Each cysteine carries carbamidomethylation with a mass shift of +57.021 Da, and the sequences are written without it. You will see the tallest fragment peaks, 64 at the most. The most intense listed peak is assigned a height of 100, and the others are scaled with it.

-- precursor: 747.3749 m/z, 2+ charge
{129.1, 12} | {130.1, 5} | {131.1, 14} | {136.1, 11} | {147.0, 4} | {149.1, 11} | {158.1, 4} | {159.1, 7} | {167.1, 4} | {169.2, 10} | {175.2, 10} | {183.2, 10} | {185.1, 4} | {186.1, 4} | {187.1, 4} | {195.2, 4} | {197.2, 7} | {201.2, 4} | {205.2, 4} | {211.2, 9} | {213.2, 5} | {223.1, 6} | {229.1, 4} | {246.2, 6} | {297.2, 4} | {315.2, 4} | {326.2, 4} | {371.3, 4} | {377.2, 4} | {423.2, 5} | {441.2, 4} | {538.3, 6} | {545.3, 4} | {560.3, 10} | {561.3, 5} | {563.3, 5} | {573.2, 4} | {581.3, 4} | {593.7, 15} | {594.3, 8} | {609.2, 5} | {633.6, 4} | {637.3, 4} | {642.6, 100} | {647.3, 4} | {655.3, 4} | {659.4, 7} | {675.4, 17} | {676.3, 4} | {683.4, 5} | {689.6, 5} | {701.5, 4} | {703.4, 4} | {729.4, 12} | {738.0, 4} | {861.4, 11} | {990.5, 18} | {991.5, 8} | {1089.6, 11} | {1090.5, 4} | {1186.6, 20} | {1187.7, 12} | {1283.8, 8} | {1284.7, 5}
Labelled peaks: 175.2 = y1; 246.2 = y2; 377.2 = y3; 675.4 = y6; 861.4 = y8; 990.5 = y9; 1089.6 = y10; 545.3 = y10(2+); 1186.6 = y11; 593.7 = y11(2+); 1283.8 = y12; 642.6 = y12(2+); 211.2 = b2; 158.1 = y1-17; 229.1 = y2-17; 560.3 = y5-18; 729.4 = y7-17; 183.2 = a2; 676.3 = y6+i; 991.5 = y9+i; 1090.5 = y10+i; 1187.7 = y11+i; 1284.7 = y12+i
Suggested sequence: PLPPVEDAPNSMAR
Confidence in the match: 99%
Molecular formula: C64H104N18O21S; Calculated mass: 1492.7344 Da; Precursor error: +0.6 ppm; Cleavages seen: 9 of 13; Taxon: Trypanosoma brucei; Precursor neutral mass: 1492.735 Da; Residues the ladder does not order: P1-L2, D7-A8, P9-S11

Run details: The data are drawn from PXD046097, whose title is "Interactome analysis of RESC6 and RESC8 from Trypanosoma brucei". This sample is of Trypanosoma brucei origin. The sample: strain: procyclic form 29-13; material: mitochondrial extract; extract: streptavidin pulldown of biotinylated proteins; genotype: RESC6-TurboID, RESC14 RNAi. Proteins were subjected to digestion with trypsin. Instrument: Orbitrap Fusion Lumos, HCD. Expect fragment mass errors of up to 0.5 m/z.